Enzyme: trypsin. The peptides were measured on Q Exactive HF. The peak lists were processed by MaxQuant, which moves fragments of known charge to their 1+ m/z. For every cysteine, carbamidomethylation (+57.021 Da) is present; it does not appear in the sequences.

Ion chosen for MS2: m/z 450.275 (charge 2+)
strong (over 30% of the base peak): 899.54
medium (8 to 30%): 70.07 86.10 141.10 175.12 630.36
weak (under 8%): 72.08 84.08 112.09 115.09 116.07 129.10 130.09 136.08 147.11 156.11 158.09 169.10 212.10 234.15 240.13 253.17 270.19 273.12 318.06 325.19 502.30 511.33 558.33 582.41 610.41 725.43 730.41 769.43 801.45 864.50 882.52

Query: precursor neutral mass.
898.535 Da = 2 × (m/z − 1.00728).

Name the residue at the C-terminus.
Residue: arginine (R).

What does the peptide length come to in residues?
A total of 8 residues.

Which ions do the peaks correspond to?
175.12 y1
502.30 y4
630.36 y6
270.19 b2
511.33 b5
610.41 b6
725.43 b7
158.09 y1-NH3
273.12 y2-NH3
769.43 y7-NH3
253.17 b2-NH3
582.41 a6
899.54 precursor
72.08 imm(V)
86.10 imm(L/I)
112.09 imm(R-NH3)

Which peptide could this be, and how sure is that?
LRGALVDR (99%)